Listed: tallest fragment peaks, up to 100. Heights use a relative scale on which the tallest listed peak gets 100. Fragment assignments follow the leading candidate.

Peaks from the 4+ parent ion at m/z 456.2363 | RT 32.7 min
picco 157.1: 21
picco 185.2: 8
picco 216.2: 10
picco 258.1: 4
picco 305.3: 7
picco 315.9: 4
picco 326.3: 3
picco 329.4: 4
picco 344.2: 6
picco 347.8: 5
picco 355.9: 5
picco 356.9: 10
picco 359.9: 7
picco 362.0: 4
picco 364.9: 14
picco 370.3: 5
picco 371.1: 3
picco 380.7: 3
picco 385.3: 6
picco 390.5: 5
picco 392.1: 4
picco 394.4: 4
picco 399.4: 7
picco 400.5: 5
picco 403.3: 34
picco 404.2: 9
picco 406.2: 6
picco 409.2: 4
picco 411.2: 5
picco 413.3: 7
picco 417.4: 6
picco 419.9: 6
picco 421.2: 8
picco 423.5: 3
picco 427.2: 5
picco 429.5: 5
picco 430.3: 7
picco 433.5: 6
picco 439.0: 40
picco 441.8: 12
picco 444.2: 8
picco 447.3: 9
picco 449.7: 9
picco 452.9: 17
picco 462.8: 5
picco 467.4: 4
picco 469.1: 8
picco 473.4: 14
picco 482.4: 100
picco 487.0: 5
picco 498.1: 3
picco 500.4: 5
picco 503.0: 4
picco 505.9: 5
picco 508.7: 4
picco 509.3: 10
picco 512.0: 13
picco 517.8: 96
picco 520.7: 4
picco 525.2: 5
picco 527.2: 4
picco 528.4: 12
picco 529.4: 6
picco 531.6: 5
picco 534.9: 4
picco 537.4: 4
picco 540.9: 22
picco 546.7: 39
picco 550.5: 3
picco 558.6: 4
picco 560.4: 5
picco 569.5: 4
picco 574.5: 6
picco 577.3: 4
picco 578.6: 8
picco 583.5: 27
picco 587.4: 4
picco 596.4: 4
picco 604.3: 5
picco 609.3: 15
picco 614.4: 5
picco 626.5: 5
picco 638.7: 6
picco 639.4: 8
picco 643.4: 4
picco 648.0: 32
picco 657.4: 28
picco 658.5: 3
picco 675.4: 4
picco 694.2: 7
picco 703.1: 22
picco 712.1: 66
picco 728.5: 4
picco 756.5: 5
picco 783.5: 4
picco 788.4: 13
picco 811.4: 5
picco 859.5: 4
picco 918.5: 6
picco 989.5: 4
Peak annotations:
mz,ion
403.3,y7++
583.5,y10++ +MQT
648.0,y11++ +E
712.1,y12++ +Q
546.7,y14+++ +SK
185.2,b2 +AL
528.4,b5 +SKQ
657.4,b6 +E
788.4,b7 +M
449.7,b8-H2O++
157.1,a2 or y1-H2O
517.8,y9++ or y13+++
703.1,b13++ or y12-H2O++
529.4,b5 iso1
658.5,b6 iso1
Proposed sequence: ALSKQEMQTATSQRSR
Estimated probability: 99%
Chemical formula: C72H128N26O27S | Calculated mass: 1820.9163 Da

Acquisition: Organism of origin: Pogona vitticeps. Protease: trypsin. Note that the instrument was Orbitrap Fusion Lumos. Fragments were measured at unit resolution, so match them within 0.5 m/z.